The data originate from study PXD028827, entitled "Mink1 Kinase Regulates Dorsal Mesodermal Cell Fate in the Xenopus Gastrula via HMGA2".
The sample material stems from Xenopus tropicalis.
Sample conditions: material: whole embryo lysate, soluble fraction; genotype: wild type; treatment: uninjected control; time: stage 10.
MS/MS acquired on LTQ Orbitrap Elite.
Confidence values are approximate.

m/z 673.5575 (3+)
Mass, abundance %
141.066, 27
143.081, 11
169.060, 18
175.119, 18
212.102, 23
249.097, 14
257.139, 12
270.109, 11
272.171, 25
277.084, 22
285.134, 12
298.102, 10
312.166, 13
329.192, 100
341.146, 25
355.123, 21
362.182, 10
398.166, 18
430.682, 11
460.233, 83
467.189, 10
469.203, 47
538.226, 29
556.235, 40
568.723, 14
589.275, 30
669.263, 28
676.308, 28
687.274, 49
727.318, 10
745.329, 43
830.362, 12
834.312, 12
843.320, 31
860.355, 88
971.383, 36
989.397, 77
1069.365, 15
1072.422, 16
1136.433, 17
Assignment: AS(ph)AEGASMM(ox)EDS(ph)SEMGPR
Confidence: fairly high
Next best: none in contention
Modifications: phosphorylation on S2, oxidation on M9 and phosphorylation on S12
Mass error: +0.0 ppm
Stretches of unproven order: A1-S12
Interpreted peaks: 141.066: b2-H3PO4, 175.119: y1, 212.102: b3-H3PO4, 272.171: y2, 277.084: internal M(ox)E, 312.166: y3-NH3, 329.192: y3, 341.146: b4-H3PO4, 398.166: b5-H3PO4, 430.682: y8-H3PO4²⁺, 460.233: y4, 469.203: b6-H3PO4, 556.235: b7-H3PO4, 568.723: y10-H3PO4²⁺, 589.275: y5, 676.308: y6, 687.274: b8-H3PO4, 745.329: y7-H3PO4, 834.312: b9-H3PO4, 860.355: y8-H3PO4, 989.397: y9-H3PO4, 1069.365: y9-H2O, 1136.433: y10-H3PO4